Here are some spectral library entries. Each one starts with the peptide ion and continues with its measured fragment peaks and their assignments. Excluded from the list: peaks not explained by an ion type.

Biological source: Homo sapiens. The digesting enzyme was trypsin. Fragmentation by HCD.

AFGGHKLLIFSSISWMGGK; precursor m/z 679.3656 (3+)
110.072 -- 6.85 imm(H)
120.081 -- 100.00 imm(F)
129.102 -- 9.21 y1-H2O
159.091 -- 8.54 imm(W)
191.118 -- 45.31 a2
219.114 -- 10.46 b2
227.177 -- 9.61 int. LL
261.156 -- 18.68 y3
392.197 -- 19.21 y4
578.276 -- 16.09 y5
665.306 -- 55.08 y6
824.468 -- 14.01 b8
865.419 -- 14.71 y8
937.552 -- 14.45 b9
952.451 -- 46.19 y9
1099.516 -- 19.87 y10
ID confidence: firm

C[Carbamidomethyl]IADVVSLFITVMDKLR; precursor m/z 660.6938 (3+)
120.081 -- 33.03 imm(F)
133.043 -- 9.48 a1
173.128 -- 9.31 int. SL-CO
175.119 -- 23.52 y1
185.129 -- 6.61 int. IA
187.107 -- 6.70 int. VS
201.123 -- 9.05 int. SL
246.127 -- 100.00 a2
261.158 -- 7.14 int. LF
274.122 -- 16.21 b2
286.140 -- 17.64 int. ADV
288.203 -- 6.67 y2
345.157 -- 9.17 b3
416.299 -- 19.97 y3
460.181 -- 7.65 b4
559.248 -- 6.38 b5
662.366 -- 19.37 y5
761.433 -- 14.95 y6
862.466 -- 51.61 y7
ID confidence: firm

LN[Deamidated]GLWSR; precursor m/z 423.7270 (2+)
158.092 -- 4.22 y1-NH3
159.092 -- 15.84 imm(W)
175.119 -- 24.85 y1
201.124 -- 23.34 a2
229.118 -- 20.63 b2
245.125 -- 7.09 y2-NH3
258.146 -- 3.66 a3
262.151 -- 12.88 y2
268.128 -- 1.75 b3-H2O
286.139 -- 16.39 b3
357.192 -- 1.85 int. GLW
430.220 -- 3.66 y3-H2O
431.204 -- 9.53 y3-NH3
448.230 -- 57.96 y3
561.313 -- 8.06 y4
600.324 -- 2.28 y5-H2O
601.309 -- 2.24 y5-NH3
618.336 -- 100.00 y5
715.347 -- 8.03 y6-H2O
733.362 -- 50.93 y6
ID confidence: firm

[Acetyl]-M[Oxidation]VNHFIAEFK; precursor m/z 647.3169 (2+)
102.054 -- 10.34 imm(E)
110.070 -- 10.38 imm(H)
120.081 -- 56.93 imm(F)
129.102 -- 44.34 y1-H2O
130.086 -- 24.93 y1-NH3
147.113 -- 66.26 y1
261.127 -- 22.33 a2
271.111 -- 10.94 b2-H2O
276.170 -- 10.49 y2-H2O
294.181 -- 100.00 y2
423.224 -- 10.36 y3
476.229 -- 8.90 b4-CH4SO
494.263 -- 24.55 y4
503.264 -- 11.36 y8++
540.224 -- 17.11 b4
607.351 -- 20.06 y5
615.320 -- 45.31 prec-CH4SO++
623.298 -- 10.85 b5-CH4SO
638.812 -- 9.73 prec-NH3++
687.295 -- 27.51 b5
736.396 -- 11.25 y6-H2O
754.415 -- 34.28 y6
800.374 -- 26.51 b6
871.413 -- 29.83 b7
891.475 -- 26.54 y7
936.460 -- 23.50 b8-CH4SO
1000.457 -- 51.32 b8
1005.509 -- 37.43 y8
1104.593 -- 15.64 y9
ID confidence: firm